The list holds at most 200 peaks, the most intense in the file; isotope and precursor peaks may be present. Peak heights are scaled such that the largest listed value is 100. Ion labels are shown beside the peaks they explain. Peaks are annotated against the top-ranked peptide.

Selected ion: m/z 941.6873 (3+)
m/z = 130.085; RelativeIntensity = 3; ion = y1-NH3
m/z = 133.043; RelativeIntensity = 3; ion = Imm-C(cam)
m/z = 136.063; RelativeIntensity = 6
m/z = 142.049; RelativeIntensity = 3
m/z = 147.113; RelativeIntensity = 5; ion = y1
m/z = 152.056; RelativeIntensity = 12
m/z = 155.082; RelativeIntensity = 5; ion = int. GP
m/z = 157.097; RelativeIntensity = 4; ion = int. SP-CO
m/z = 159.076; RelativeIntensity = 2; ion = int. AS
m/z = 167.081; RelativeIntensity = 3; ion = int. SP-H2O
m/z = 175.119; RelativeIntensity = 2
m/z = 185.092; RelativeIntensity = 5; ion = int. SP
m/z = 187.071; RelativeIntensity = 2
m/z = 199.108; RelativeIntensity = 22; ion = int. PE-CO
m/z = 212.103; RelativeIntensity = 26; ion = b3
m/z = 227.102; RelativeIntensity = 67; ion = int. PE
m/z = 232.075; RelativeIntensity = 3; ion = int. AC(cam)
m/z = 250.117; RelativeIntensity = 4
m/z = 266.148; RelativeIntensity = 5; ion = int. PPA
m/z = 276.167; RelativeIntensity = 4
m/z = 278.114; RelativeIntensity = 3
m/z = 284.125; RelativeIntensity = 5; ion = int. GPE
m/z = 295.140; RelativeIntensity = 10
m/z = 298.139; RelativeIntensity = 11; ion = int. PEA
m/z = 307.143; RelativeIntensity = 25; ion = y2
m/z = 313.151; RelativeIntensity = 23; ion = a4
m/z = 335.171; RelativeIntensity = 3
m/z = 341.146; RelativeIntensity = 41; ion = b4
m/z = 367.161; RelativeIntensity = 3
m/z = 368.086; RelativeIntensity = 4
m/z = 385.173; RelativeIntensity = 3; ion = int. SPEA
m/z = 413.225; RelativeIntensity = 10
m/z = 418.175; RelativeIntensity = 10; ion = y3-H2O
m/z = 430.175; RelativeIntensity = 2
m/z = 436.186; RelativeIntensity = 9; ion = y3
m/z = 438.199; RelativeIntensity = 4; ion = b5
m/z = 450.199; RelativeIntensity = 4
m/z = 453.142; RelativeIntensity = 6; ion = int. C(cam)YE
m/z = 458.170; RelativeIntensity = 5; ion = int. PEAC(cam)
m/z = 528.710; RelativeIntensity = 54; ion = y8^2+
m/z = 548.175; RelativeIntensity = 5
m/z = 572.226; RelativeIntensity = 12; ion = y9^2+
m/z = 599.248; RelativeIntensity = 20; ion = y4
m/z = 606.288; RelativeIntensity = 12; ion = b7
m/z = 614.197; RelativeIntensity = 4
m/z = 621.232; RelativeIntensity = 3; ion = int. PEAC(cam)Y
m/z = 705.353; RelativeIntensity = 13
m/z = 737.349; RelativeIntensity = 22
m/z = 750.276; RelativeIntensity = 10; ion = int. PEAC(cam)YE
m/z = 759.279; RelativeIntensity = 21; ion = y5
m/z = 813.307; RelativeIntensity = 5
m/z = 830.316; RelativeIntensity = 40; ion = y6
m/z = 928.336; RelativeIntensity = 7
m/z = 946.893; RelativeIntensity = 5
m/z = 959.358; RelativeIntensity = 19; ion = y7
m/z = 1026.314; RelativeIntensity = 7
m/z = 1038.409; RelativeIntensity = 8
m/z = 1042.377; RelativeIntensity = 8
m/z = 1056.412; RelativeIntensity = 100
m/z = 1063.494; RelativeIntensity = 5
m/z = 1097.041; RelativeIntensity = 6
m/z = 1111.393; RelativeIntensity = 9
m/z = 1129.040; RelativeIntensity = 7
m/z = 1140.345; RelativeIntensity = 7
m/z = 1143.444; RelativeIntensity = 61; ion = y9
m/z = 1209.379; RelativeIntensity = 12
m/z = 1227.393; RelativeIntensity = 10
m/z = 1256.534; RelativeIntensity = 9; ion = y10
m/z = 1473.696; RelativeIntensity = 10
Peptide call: GGPEPPASSEM(ox)DDNS(ph)LSPEAC(cam)YEC(cam)K
Conf.: tentative
Close rivals: GGPEPPASS(ph)EM(ox)DDNSLSPEAC(cam)YEC(cam)K [speculative]; GGPEPPAS(ph)SEM(ox)DDNSLSPEAC(cam)YEC(cam)K [speculative]
Protein: Fibrillin-1 (Fbn1, Q61554)
Position in protein: 2697-2721

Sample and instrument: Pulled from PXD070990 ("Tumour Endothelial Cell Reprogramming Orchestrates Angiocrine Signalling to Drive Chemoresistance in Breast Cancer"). Sample species: Mus musculus. The study asks how doxorubicin-induced reprogramming of tumour endothelial cells alters angiocrine signalling and promotes chemoresistance in the MMTV-PyMT mouse breast cancer model. For phosphoproteomics, MMTV-PyMT tumour-derived cancer cells were primed with conditioned media from tumour endothelial cells treated with vehicle or doxorubicin, then treated with vehicle (PBS) or doxorubicin for 45 minutes or 2 days. The sample: strain: MMTV-PyMT tumour-derived cancer cells; material: cultured tumour epithelial cells; time: 2 days; extract: phosphopeptides (TiO2 enrichment). The enzyme used for digestion was trypsin. Recorded on Q Exactive.